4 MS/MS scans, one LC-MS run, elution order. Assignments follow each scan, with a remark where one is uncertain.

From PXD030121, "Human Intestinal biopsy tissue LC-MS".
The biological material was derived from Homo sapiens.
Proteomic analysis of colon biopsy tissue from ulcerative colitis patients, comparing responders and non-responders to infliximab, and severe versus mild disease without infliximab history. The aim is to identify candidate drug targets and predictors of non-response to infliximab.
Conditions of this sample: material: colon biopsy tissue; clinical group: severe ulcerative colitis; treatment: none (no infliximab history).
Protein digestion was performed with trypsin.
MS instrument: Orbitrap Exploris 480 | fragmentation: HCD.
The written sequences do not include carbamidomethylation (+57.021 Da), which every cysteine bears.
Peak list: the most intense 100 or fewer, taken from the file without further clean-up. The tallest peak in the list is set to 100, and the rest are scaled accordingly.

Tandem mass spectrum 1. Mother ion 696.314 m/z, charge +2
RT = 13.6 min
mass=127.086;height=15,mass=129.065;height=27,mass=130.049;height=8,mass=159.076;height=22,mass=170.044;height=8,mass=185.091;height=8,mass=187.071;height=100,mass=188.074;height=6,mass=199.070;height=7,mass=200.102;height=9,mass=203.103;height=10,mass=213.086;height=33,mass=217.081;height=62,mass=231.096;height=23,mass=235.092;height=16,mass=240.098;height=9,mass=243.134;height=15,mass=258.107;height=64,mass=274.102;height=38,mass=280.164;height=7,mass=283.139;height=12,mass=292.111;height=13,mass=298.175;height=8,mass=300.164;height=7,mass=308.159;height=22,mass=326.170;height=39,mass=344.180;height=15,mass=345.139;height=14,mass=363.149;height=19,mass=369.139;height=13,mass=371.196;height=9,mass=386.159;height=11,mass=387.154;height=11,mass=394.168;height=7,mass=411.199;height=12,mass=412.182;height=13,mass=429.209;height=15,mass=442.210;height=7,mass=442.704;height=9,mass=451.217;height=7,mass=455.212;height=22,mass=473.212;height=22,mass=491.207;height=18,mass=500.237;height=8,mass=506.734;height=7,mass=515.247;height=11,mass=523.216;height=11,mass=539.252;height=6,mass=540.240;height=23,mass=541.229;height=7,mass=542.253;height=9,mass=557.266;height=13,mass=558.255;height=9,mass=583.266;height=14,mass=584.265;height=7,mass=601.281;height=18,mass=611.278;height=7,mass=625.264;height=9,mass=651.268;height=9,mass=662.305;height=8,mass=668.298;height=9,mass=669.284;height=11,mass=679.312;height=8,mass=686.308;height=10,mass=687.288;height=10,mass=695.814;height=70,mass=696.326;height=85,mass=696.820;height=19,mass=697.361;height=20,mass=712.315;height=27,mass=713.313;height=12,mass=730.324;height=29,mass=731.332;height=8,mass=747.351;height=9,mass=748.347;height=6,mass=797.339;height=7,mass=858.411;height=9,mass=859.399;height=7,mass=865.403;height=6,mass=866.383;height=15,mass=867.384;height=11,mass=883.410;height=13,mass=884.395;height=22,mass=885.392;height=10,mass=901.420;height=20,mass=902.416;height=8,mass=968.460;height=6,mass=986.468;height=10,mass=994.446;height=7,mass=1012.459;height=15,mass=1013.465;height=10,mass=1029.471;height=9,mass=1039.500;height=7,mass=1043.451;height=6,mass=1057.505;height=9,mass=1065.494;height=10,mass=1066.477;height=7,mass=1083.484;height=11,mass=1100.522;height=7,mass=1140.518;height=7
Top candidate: ETIEQEK(carb)QAGES
ID confidence: highly likely
Intensity explained: 59% | Organism: Homo sapiens
Peaks accounted for: 235.092 (y2), 292.111 (y3), 363.149 (y4), 491.207 (y5), 662.305 (y6), 231.096 (b2), 344.180 (b3), 601.281 (b5), 730.324 (b6), 901.420 (b7), 451.217 (b7(2+)), 1029.471 (b8), 515.247 (b8(2+)), 1100.522 (b9), 217.081 (y2-H2O), 274.102 (y3-H2O), 345.139 (y4-H2O), 213.086 (b2-H2O), 326.170 (b3-H2O), 455.212 (b4-H2O), 583.266 (b5-H2O), 712.315 (b6-H2O), 883.410 (b7-H2O), 884.395 (b7-NH3), 442.210 (b7-H2O(2+)), 442.704 (b7-NH3(2+)), 1012.459 (b8-NH3), 506.734 (b8-NH3(2+)), 1083.484 (b9-NH3), 542.253 (b9-NH3(2+)), 1140.518 (b10-NH3), 203.103 (a2), 129.065 (int AG), 159.076 (int GE-CO), 187.071 (int GE), 200.102 (int QA), 240.098 (int EQ-H2O), 243.134 (int IE), 258.107 (int EQ), 300.164 (int K(carb)Q), 411.199 (int QEK(carb)-H2O), 429.209 (int QEK(carb)), 557.266 (int QEK(carb)Q), 188.074 (int GE 13C), 584.265 (b5-H2O 13C), 713.313 (b6-H2O 13C), 731.332 (b6 13C), 885.392 (b7-NH3 13C), 902.416 (b7 13C), 1013.465 (b8-NH3 13C)

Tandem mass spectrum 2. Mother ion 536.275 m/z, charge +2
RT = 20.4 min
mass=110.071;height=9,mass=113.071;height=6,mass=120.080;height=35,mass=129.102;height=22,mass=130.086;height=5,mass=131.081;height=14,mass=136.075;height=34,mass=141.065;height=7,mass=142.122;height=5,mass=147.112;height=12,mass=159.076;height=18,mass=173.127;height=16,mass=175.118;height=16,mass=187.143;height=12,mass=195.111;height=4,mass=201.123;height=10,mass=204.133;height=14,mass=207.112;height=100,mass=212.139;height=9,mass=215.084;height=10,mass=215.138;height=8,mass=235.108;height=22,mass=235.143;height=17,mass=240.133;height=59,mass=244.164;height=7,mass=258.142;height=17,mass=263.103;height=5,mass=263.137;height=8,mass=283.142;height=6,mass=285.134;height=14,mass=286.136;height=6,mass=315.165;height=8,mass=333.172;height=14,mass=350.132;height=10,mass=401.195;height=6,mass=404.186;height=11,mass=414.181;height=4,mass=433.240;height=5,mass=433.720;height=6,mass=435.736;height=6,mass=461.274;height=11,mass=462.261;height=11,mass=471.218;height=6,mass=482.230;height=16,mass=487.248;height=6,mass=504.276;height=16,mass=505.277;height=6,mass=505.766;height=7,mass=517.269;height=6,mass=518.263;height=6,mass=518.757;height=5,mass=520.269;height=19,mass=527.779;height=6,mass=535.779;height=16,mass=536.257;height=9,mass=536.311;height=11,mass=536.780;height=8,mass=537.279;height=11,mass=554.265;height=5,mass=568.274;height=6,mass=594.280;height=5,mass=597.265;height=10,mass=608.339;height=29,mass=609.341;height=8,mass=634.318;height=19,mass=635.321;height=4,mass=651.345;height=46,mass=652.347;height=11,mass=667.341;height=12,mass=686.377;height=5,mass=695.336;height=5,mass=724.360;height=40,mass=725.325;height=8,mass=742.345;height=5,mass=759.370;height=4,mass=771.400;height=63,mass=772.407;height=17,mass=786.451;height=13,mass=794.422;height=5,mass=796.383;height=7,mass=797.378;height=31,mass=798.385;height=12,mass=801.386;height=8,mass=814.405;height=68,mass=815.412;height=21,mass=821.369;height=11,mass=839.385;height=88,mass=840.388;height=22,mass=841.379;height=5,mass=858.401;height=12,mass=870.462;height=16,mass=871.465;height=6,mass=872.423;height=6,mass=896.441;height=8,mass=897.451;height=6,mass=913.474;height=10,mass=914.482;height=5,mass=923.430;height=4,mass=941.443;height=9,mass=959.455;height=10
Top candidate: GTVYFK(carb)EGK
ID confidence: highly likely
Intensity explained: 37% | Organism: Homo sapiens
Peaks accounted for: 147.112 (y1), 204.133 (y2), 333.172 (y3), 504.276 (y4), 651.345 (y5), 814.405 (y6), 913.474 (y7), 159.076 (b2), 258.142 (b3), 568.274 (b5), 129.102 (y1-H2O), 130.086 (y1-NH3), 315.165 (y3-H2O), 487.248 (y4-NH3), 634.318 (y5-NH3), 797.378 (y6-NH3), 896.441 (y7-NH3), 141.065 (b2-H2O), 240.133 (b3-H2O), 131.081 (a2), 120.080 (immonium F), 136.075 (immonium Y), 505.277 (y4 13C), 635.321 (y5-NH3 13C), 652.347 (y5 13C), 798.385 (y6-NH3 13C), 815.412 (y6 13C), 897.451 (y7-NH3 13C), 914.482 (y7 13C)

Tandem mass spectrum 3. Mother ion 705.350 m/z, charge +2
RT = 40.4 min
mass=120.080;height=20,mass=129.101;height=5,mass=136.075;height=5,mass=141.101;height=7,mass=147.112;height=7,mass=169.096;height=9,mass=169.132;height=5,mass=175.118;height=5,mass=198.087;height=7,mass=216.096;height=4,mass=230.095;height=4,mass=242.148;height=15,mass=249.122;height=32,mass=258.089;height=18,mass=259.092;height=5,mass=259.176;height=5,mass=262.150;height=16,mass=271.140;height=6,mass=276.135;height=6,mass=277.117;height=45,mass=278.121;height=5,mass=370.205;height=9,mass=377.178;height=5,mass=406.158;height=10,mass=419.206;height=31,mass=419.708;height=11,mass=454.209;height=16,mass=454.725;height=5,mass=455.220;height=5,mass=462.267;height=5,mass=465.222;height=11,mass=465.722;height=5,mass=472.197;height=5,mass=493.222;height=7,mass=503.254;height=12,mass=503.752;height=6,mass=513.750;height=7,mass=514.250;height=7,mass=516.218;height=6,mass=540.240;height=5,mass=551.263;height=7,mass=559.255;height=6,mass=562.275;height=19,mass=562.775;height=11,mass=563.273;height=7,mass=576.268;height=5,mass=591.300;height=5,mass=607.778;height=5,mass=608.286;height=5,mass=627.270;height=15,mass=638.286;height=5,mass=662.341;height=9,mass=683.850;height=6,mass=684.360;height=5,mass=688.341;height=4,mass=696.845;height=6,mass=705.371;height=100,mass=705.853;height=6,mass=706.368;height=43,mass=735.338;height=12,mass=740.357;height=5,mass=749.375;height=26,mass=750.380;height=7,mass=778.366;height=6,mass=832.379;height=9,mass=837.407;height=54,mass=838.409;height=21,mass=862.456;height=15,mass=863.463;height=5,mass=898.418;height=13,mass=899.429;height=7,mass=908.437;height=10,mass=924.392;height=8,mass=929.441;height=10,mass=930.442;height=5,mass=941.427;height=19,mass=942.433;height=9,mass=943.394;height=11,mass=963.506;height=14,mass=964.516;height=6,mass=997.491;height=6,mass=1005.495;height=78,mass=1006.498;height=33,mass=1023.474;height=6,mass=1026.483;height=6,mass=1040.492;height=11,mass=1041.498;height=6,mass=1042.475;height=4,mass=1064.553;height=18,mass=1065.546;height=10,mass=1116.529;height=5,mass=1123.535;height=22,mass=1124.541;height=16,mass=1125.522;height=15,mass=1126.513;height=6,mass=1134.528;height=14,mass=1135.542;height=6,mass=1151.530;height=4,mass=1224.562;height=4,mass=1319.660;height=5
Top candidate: AGLQVYNK(carb)CWK
ID confidence: about even
Peaks accounted for: 147.112 (y1), 493.222 (y3), 778.366 (y5), 941.427 (y6), 1040.492 (y7), 242.148 (b3), 370.205 (b4), 129.101 (y1-H2O), 924.392 (y6-NH3), 1023.474 (y7-NH3), 1151.530 (y8-NH3), 576.268 (y8-NH3(2+)), 696.845 (precursor-NH3(2+)), 136.075 (immonium Y), 942.433 (y6 13C), 1041.498 (y7 13C)

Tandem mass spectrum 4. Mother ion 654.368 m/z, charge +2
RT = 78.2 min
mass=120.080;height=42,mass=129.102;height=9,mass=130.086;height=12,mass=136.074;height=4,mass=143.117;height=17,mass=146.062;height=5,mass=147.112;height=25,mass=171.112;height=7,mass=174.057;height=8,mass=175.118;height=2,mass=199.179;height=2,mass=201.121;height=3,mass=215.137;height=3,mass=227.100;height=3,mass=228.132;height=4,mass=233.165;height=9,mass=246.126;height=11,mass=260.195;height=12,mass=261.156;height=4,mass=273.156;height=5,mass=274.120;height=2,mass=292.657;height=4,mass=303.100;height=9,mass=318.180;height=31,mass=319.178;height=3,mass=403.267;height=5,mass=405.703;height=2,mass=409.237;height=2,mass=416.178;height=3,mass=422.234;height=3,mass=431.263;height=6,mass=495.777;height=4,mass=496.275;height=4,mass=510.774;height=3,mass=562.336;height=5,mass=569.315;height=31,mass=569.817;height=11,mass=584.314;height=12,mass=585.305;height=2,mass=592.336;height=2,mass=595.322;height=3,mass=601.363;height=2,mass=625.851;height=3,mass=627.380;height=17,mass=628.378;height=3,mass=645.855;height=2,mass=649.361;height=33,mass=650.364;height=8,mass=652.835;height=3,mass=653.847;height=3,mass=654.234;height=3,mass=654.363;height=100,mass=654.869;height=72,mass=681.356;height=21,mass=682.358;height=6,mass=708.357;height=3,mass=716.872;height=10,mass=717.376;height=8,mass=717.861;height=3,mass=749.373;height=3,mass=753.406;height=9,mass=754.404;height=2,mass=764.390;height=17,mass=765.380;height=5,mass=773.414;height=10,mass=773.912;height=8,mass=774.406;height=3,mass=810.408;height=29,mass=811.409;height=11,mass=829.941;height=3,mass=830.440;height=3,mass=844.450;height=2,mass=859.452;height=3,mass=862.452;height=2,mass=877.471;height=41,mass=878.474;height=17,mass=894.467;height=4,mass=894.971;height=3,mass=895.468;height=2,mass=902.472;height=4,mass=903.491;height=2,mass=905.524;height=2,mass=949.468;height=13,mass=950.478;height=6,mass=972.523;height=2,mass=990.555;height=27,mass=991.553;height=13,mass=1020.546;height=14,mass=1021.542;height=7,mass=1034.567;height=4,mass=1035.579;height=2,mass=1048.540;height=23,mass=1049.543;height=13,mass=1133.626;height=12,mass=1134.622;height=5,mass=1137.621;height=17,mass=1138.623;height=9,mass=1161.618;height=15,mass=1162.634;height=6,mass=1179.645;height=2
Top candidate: GLFIIDPNGVIK and a sodium ion in place of a proton (+21.982 Da), position not fixed by the fragments
ID confidence: highly likely
Organism: Homo sapiens
Peaks accounted for: 147.112 (y1), 260.195 (y2), 627.380 (y6), 764.390 (y7), 877.471 (y8), 990.555 (y9), 495.777 (y9(2+)), 1137.621 (y10), 569.315 (y10(2+)), 625.851 (y11(2+)), 171.112 (b2), 318.180 (b3), 431.263 (b4), 681.356 (b6), 949.468 (b9), 1048.540 (b10), 1161.618 (b11), 129.102 (y1-H2O), 130.086 (y1-NH3), 859.452 (y8-H2O), 143.117 (a2), 403.267 (a4), 1020.546 (a10), 1133.626 (a11), 645.855 (precursor-NH3(2+)), 654.363 (precursor(2+)), 233.165 (int LF-CO), 261.156 (int LF), 120.080 (immonium F), 496.275 (y9(2+) 13C), 569.817 (y10(2+) 13C), 628.378 (y6 13C), 654.869 (precursor(2+) 13C), 682.358 (b6 13C), 878.474 (y8 13C), 950.478 (b9 13C), 991.553 (y9 13C), 1021.542 (a10 13C), 1049.543 (b10 13C), 1134.622 (a11 13C), 1138.623 (y10 13C)